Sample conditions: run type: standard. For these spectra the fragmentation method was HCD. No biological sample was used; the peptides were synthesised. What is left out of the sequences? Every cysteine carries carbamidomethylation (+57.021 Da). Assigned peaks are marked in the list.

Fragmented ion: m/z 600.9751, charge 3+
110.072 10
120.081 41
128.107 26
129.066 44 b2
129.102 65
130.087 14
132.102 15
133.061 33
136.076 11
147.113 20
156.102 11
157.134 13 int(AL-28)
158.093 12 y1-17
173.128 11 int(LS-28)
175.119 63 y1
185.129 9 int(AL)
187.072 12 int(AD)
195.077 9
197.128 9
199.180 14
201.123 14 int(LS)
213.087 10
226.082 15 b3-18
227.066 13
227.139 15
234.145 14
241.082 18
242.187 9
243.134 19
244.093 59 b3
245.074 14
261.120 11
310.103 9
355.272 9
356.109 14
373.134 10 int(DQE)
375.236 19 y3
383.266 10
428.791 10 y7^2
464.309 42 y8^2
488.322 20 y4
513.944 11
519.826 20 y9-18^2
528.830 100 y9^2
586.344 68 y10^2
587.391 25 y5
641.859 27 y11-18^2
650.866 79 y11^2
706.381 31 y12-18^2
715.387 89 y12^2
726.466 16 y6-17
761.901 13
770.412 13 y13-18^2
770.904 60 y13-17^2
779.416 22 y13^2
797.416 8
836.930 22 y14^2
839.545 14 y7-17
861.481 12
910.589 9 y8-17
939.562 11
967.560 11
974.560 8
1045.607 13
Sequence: GADQEEDEALRVLSLR (99%)
Chemical formula: C74H125N23O29; Calculated mass: 1799.9014 Da; Share of listed intensity explained: 64%; Measured neutral mass: 1799.903 Da; Order not shown by the fragments: G1-A2, L10-R11, S14-L15